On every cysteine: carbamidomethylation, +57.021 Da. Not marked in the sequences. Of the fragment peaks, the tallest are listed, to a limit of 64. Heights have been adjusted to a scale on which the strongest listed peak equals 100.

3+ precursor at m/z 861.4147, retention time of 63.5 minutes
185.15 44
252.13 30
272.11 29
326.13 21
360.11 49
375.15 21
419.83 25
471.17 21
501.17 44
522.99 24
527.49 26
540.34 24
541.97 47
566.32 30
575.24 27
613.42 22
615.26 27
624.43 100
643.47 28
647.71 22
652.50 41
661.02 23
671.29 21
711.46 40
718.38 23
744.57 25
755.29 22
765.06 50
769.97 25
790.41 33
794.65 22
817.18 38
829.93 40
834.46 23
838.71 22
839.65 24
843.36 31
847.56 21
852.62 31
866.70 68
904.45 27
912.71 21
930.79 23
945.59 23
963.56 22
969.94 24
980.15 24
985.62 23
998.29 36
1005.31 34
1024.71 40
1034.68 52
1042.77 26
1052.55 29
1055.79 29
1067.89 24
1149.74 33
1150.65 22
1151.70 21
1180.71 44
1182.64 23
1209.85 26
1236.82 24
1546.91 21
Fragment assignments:
652.50 y6
852.62 y8 +SL
1180.71 y11 +PAC
963.56 y19(2+)
1055.79 y21(2+) +AL
360.11 b3 +CQA
272.11 b2-17
1209.85 b24-18(2+)
Proposed peptide: CQALALTGDAANTDPACSLSPLHAK
Probability: 90%
Modified residues: only the fixed ones | Formula: C107H176N32O38S2 | Theoretical neutral mass: 2581.2265 Da | Share of listed intensity explained: 14% | Cleavages seen: 6 of 24 | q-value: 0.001 | Source protein: PqqA peptide cyclase (pqqE, A9W3R0) | Order not fixed by the main ion series: C1-A3, A5-L6, T7-D14, P15-C17, S18-L19, S20-K25

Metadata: Sample organism: Methylorubrum extorquens PA1. Sample conditions: strain: PA1; material: bacterial cells. Proteolysis was carried out with trypsin. How were the spectra acquired? On Orbitrap Fusion, using HCD. MS2 resolution: low (0.5 m/z tolerance).